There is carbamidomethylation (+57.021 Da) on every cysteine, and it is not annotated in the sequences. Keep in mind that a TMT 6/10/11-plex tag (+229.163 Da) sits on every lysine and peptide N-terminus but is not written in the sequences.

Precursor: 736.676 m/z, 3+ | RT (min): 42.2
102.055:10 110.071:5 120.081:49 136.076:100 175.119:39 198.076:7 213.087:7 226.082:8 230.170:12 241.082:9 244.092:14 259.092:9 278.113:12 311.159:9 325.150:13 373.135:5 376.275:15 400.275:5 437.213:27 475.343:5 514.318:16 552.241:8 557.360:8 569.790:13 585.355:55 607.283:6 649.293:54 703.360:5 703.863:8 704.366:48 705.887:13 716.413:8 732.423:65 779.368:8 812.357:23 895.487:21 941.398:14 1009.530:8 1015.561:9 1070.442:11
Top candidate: GLNAFYNEEEYPDFDR [99%]
Modified residues: only the fixed ones
Share of listed intensity explained: 79%
Backbone bonds with an ion: 13 of 15
From protein: Outer membrane protein assembly factor BamA (bamA, A0A6P1ZCM2)
Precursor neutral mass: 2207.006 Da
Specificity: one end was not made by the enzyme
Explained peaks: 102.055: E immonium; 120.081: F immonium; 136.076: Y immonium; 175.119: y1; 213.087: int PD; 226.082: int NE-H2O; 230.170: tag ion; 241.082: int EE-H2O; 244.092: int NE; 259.092: int EE; 278.113: int YN; 325.150: y5^2; 373.135: int NEE; 400.275: b2; 437.213: y3; 514.318: b3; 552.241: y4; 557.360: a4; 585.355: b4; 649.293: y5; 732.423: b5; 812.357: y6; 895.487: b6; 941.398: y7; 1009.530: b7; 1070.442: y8

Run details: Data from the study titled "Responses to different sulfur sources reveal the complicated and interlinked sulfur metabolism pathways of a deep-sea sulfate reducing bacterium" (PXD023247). The sample was taken from Oceanidesulfovibrio marinus. Cells lysed by sonication in 8 M urea; reduced, alkylated, trypsin digested; TMT labelled, pooled; high-pH reverse-phase fractionation; nanoLC-MS/MS on Q Exactive Plus, NSI positive mode, data-dependent acquisition. Proteolysis: trypsin. Spectra from Q Exactive Plus, fragmentation method HCD.